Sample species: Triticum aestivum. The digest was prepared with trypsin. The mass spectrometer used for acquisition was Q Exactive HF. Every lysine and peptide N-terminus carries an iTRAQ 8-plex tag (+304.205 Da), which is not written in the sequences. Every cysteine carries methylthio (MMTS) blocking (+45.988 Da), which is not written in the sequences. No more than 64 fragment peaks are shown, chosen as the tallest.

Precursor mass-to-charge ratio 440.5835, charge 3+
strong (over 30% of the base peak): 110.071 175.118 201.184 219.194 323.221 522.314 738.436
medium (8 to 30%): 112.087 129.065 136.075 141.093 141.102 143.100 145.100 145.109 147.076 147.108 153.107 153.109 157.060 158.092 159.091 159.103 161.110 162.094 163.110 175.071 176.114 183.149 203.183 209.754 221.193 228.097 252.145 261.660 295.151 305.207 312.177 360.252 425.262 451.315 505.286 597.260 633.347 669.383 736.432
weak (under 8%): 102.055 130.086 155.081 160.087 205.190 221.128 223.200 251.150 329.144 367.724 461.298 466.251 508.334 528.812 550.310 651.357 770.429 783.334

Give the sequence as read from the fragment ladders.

Precursor m/z 440.5835, charge 3+, neutral mass 1318.729 Da.

y-ion ladder, read starting at the C-terminus, from H2O plus a proton (19.018):
y1 175.118: +156.100 = R
y2 312.177: +137.059 = H
y3 425.262: +113.085 = L/I
y4 522.314: +97.052 = P
y5 669.383: +147.069 = F
y6 770.429: +101.046 = T
Whole peptide (MH+) minus the last y ion: 549.31 = a gap consistent with M + N, after taking off the terminal +304.21

b ions, from the N-terminus, starting at a proton (1.007):
b? 550.310: +549.303 = a gap consistent with M + N, after taking off the terminal +304.21
b? 651.357: +101.047 = T

These steps get as far as <gap 549.303>TFPLHR, leaving the gaps open. Mass does not tell L from I, so L stands for either.

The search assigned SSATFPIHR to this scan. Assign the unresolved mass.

The gap of 549.303 is [iTRAQ8plex]-SSA, calculated 549.307.
Calculated mass 1318.730 Da; observed 1318.729 Da.

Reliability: firm
Labelled peaks:
y1 175.118
y2 312.177
y3 425.262
y4 522.314
y4^2 261.660
y5 669.383
y6 770.429
b3 550.310
b4 651.357
y1-NH3 158.092
y2-NH3 295.151
y4-NH3 505.286
b4-H2O 633.347
imm H 110.071
imm R-NH3 112.087